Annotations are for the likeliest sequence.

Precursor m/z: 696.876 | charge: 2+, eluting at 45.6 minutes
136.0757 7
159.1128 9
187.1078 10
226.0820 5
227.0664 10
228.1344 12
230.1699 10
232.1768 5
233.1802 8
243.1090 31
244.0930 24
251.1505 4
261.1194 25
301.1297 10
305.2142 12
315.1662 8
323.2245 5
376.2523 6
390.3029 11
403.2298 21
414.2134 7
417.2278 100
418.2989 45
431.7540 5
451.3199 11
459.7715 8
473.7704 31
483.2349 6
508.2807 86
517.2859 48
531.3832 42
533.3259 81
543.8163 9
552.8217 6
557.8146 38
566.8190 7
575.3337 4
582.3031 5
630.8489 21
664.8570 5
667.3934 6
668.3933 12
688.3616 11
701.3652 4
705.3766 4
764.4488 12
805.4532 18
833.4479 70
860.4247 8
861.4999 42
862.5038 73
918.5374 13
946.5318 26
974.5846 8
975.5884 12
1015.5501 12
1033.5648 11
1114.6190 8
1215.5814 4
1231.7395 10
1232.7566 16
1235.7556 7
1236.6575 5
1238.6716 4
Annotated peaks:
261.1194 y2+
860.4247 y7+
418.2989 b1+
533.3259 b2+
833.4479 b4+
417.2278 b4++
946.5318 b5+
473.7704 b5++
1033.5648 b6+
517.2859 b6++
566.8190 b7++
630.8489 b8++
243.1090 y2-H2O+
244.0930 y2-NH3+
1015.5501 b6-H2O+
508.2807 b6-H2O++
1114.6190 b7-H2O+
557.8146 b7-H2O++
390.3029 a1+
668.3933 a3+
805.4532 a4+
918.5374 a5+
688.3616 parent-NH3++
159.1128 int(SV-CO)
187.1078 int(SV)
228.1344 int(VQ)
251.1505 int(HI)
301.1297 int(YH)
315.1662 int(SVQ)
414.2134 int(YHI)
136.0757 Y immonium
305.2142 cleaved tag
Peptide: (+304.21)-LDYHISVQN, probability 99%
Formula: C56[13C]7H98N14[15N]2O19
Matched intensity: 68%
Cleavages seen: 7 of 8
Protein: ATP synthase peripheral stalk subunit b, mitochondrial (Atp5pb, Q9CQQ7)
Location: 197-205
Taxon: Mus musculus
Order not fixed by the main ion series: Y3-H4

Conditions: Origin (species): Mus musculus. Recorded for this sample: extract: streptavidin-enriched biotinylated proteins; fraction: fraction 7. The peptides result from digestion with trypsin. Precursor fragmentation: HCD.